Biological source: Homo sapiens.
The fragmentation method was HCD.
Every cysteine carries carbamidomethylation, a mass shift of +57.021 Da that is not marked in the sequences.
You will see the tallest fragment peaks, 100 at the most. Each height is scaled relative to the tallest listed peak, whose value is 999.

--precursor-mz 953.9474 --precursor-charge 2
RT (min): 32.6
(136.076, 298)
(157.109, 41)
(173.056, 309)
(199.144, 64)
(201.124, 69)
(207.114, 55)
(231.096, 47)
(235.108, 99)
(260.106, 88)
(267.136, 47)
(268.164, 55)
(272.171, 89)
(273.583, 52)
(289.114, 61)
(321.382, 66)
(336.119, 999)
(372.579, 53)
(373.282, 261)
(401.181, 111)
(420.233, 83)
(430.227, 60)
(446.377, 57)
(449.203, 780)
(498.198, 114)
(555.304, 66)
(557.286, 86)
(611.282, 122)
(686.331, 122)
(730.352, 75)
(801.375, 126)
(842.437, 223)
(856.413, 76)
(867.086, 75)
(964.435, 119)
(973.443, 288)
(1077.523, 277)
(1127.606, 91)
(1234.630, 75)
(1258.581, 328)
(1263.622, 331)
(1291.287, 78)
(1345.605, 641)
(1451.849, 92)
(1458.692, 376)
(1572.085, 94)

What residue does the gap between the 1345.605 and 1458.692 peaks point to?
Here the gap is 113.087, a match for leucine or isoleucine (L/I) with its residue mass of 113.084.

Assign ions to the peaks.
420.233 (y3), 557.286 (y4), 686.331 (y5), 973.443 (y8), 1258.581 (y11), 1345.605 (y12), 1458.692 (y13), 173.056 (b1), 336.119 (b2), 449.203 (b3), 201.124 (internal LS), 136.076 (Y immonium)

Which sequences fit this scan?
  [Carbamyl]-EYLLSGDISEAEHCLK - 99%

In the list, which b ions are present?
b1, b2 and b3.

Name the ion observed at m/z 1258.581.
Assignment for m/z 1258.581: y11, i.e. the last 11 residues (GDISEAEHCLK), charge 1+.